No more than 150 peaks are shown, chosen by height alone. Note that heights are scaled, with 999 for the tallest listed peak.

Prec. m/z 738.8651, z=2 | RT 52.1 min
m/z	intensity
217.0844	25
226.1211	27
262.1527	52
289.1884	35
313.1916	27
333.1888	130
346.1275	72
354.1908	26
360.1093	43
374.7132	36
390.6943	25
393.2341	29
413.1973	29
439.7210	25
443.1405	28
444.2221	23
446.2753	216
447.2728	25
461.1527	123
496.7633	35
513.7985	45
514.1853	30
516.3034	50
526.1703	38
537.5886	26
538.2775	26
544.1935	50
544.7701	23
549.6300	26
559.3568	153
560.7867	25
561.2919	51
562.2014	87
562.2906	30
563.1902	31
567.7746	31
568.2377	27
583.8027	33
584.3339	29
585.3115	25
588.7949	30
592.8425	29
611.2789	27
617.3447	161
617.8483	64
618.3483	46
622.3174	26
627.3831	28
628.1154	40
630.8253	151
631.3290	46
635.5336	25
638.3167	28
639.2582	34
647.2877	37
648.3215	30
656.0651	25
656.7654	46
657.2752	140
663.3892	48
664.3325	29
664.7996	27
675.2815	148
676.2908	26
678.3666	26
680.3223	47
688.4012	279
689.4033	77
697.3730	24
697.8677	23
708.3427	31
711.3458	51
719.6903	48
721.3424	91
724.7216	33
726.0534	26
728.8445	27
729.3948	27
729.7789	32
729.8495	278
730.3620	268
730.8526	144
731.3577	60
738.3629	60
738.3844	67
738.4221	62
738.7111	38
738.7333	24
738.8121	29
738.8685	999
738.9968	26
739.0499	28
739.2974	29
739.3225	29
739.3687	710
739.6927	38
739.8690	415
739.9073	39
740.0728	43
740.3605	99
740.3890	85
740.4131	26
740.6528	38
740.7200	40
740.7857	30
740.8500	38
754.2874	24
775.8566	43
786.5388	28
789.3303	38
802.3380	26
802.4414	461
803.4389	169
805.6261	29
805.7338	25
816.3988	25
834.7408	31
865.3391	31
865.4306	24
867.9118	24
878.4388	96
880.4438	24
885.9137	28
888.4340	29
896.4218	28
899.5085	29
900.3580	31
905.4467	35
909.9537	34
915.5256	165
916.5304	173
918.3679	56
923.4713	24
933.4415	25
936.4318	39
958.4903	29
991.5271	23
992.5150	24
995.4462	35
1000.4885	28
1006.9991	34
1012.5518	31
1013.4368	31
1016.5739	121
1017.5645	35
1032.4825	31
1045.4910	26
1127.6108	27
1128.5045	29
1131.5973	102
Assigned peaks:
mz,ion
262.1527,y2 +SR
333.1888,y3 +A
446.2753,y4 +L
559.3568,y5 +I
688.4012,y6 +E
802.4414,y7 +N
915.5256,y8 +L
1016.5739,y9 +T
1131.5973,y10 +D
630.8253,y11++ +E
217.0844,b2 +TD
346.1275,b3 +E
461.1527,b4 +D
562.2014,b5 +T
675.2815,b6 +L
789.3303,b7 +N
918.3679,b8 +E
622.3174,y11-NH3++
443.1405,b4-H2O
544.1935,b5-H2O
657.2752,b6-H2O
900.3580,b8-H2O
1013.4368,b9-H2O
647.2877,a6
729.8495,prec-H2O++
738.8685,prec++
631.3290,y11++ isotope
676.2908,b6 isotope
689.4033,y6 isotope
803.4389,y7 isotope
916.5304,y8 isotope
Candidate sequences:
- TDEDTLNEILASR, probability 99%
Theoretical neutral mass: 1475.7104 Da
Precursor error: +3.6 ppm
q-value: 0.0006
Cleavage: one end was not made by the enzyme

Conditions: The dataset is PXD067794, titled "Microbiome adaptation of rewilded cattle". The biological material was derived from Bos taurus. The study examines the gut microbiome of a herd of rewilded cattle foraging on forest plants, grasses and seaweeds, using metagenomics, metaproteomics and plant DNA sequencing. Faecal samples from one collection period were analysed by metaproteomics to see which forages are digested and how microbial functions look. Recorded for this sample: material: feces; setting: rewilded free-ranging herd, forest and coastal foraging; extract: microbial cell protein, in-gel tryptic digest. Proteolysis was carried out with trypsin. The experiment used timsTOF Pro as its mass spectrometer.